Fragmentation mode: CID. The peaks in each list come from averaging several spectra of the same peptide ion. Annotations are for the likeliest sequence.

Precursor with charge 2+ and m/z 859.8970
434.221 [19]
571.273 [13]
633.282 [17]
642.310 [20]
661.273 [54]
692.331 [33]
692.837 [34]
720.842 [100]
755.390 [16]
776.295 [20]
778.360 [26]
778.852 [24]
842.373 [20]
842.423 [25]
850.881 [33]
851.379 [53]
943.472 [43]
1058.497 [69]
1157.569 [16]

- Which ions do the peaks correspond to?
  434.221 -> y4, 571.273 -> y5 +H, 642.310 -> y6 +A, 755.390 -> y7 +L, 842.423 -> y8 +S, 943.472 -> y9 +T, 1058.497 -> y10 +N[+0.9840], 1157.569 -> y11 +V, 692.331 -> y13^2 +PE, 720.842 -> y14^2 +G, 778.360 -> y15^2 +D, 661.273 -> b6, 776.295 -> b7 +N[+0.9840], 633.282 -> a6, 850.881 -> p-H2O^2, 851.379 -> p-NH3^2, 692.837 -> y13^2 iso1, 778.852 -> y15^2 iso1

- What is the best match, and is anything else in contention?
  YDGPEVN[+0.9840]TSLAHSEAK
Probability correct: 99%